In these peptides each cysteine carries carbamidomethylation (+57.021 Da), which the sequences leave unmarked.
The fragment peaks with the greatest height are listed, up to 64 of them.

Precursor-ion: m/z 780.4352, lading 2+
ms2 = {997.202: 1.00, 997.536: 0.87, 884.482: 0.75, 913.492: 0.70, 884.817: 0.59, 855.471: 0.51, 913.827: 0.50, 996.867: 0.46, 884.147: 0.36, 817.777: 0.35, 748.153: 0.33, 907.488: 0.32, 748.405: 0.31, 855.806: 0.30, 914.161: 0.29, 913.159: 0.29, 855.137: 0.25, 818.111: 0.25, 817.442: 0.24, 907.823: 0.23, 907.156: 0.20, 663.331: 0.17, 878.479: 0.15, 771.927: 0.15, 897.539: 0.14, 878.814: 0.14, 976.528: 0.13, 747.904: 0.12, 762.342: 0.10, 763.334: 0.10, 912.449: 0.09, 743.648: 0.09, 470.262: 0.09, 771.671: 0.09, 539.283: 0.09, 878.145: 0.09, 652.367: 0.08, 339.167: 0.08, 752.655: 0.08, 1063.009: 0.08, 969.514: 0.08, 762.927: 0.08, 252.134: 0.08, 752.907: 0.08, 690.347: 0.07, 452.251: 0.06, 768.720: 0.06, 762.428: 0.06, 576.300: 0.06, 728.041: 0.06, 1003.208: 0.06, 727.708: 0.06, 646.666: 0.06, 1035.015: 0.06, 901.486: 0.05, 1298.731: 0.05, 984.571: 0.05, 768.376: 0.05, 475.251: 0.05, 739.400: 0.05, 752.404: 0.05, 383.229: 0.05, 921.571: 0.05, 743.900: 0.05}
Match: NATALISLLSTNVDK (confidence 0.90)
Modifications: none
Calculated monoisotopic mass: 1558.8566 Da
Error: -0.5 ppm
Share of listed intensity explained: 6%
Bond coverage: 5 of 14
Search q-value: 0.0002
Order not fixed by the main ion series: N1-I6, S7-L9, N12-V13, D14-K15
Annotation:
  475.251 y4
  576.300 y5
  663.331 y6
  976.528 y9
  897.539 b9
  984.571 b10
  1298.731 b13
  771.927 prec-NH3²⁺

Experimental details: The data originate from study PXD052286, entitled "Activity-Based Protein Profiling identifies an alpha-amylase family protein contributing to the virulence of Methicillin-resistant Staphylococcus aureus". The sample under study is from Staphylococcus aureus. Conditions of this sample: strain: USA300 JE2; material: cells; medium: tryptic soy agar with 100 mM MgCl2; time: 24 h growth; extract: streptavidin enrichment of probe-labelled proteins. The protease here was trypsin. Instrument: LTQ Orbitrap, CID.